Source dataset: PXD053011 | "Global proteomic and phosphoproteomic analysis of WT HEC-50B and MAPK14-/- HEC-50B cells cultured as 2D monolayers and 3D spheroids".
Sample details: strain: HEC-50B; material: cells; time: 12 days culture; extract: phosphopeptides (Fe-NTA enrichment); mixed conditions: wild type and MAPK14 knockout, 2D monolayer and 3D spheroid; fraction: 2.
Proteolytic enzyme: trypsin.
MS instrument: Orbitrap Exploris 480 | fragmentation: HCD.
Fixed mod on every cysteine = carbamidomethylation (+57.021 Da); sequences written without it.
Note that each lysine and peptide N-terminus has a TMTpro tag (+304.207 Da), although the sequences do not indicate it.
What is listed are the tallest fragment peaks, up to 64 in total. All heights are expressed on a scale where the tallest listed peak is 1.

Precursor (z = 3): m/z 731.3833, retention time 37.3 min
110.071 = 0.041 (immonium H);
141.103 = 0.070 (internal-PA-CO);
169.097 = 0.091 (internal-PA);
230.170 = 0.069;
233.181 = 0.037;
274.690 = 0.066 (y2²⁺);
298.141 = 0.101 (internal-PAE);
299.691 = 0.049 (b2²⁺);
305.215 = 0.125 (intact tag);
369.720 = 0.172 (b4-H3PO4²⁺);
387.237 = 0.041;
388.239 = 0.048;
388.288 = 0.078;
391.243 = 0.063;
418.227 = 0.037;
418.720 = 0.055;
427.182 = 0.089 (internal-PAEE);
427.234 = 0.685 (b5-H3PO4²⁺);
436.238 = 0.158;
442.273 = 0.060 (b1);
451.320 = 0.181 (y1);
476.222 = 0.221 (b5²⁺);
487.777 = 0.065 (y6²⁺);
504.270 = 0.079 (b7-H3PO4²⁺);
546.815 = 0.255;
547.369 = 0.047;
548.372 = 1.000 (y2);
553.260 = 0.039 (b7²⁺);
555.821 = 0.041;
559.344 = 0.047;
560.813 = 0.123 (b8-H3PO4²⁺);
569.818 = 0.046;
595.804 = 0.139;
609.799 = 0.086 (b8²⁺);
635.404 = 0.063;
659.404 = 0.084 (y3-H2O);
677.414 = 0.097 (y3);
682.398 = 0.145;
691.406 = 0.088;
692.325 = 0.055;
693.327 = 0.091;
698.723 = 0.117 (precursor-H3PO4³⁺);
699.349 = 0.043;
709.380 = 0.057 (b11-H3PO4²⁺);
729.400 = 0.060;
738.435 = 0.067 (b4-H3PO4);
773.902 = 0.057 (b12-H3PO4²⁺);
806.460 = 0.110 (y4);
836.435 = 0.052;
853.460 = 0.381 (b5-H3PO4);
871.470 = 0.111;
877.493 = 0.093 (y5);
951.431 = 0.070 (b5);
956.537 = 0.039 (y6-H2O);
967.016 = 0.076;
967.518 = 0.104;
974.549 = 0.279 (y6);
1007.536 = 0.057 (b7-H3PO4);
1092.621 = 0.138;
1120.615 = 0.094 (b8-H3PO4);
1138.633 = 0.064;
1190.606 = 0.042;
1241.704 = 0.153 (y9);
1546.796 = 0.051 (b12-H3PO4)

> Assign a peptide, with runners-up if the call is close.
HRAS(+79.97)DPGLPAEEPK
Confidence: 99%